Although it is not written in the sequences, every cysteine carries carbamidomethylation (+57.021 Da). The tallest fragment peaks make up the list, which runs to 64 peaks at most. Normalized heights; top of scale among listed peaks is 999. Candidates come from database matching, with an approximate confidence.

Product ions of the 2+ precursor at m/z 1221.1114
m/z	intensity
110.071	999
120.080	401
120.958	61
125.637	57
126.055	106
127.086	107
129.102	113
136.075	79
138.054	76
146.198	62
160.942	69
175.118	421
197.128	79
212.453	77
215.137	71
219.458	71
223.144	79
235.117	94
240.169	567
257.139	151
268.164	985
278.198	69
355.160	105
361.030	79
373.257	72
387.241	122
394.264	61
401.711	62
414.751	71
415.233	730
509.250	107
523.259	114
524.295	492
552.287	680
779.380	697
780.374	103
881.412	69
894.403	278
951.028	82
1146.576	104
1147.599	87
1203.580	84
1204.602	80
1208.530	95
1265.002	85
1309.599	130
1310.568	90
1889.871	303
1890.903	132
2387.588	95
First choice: [+26.0157]-QLFHPEQLITGKEDAANNYAR (40%)
Measured neutral mass: 2440.208 Da
Fragment matches: 110.07: imm(H), 120.08: imm(F), 127.09: a1, 136.08: imm(Y), 175.12: y1, 197.13: int IT-18, 215.14: int IT, 235.12: int HP, 240.17: a2, 268.16: b2, 355.16: int PEQ, 387.24: a3, 415.23: b3, 523.26: y4, 524.30: a4, 552.29: b4, 779.38: y7, 894.40: y8, 1309.60: y12

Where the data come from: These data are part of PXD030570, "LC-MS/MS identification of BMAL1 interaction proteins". The analysed material came from Homo sapiens. The protein sample was treated with trypsin for digestion. Instrument: Q Exactive (fragmentation by HCD).